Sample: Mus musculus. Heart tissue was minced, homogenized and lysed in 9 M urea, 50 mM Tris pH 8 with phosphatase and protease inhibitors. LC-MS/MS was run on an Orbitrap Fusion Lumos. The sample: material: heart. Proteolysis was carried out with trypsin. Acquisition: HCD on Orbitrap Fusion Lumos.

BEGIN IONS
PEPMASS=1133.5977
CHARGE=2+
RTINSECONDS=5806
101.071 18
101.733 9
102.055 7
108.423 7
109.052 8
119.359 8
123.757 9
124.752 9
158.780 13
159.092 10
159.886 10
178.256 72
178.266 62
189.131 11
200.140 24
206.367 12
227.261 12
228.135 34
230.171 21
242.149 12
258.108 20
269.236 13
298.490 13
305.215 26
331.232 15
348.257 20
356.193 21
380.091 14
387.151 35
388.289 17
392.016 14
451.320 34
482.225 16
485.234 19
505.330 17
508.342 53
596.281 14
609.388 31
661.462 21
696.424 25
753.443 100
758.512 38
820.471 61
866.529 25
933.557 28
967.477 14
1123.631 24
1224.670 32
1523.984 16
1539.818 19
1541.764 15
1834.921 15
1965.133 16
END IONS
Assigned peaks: 451.320 (y1 +K[TMTpro]), 508.342 (y2 +G), 609.388 (y3 +T), 696.424 (y4 +S), 753.443 (y5 +G), 866.529 (y6 +L), 1123.631 (y8 +EQ), 1224.670 (y9 +T), 1539.818 (y12 +SDL), 228.135 (b2 +NL), 356.193 (b3 +Q), 485.234 (b4 +E), 200.140 (a2), 387.151 (internal-QEE), 101.071 (imm. Q), 102.055 (imm. E), 305.215 (tag ion)
Assignment: NLQEEISDLTEQLGSTGK[TMTpro] (prob. 99%)
Mods: a TMTpro tag on K18; Molecular formula: C89[13C]7H161N23[15N]2O37; Mass error: +6.5 ppm; Share of listed intensity explained: 44%; Protein: Myosin-7 (Myh7, Q91Z83); Protein positions: 1504-1521; Organism: Mus musculus; Residues whose order the peaks leave open: N1-L2, E5-I6, S7-L9, E11-Q12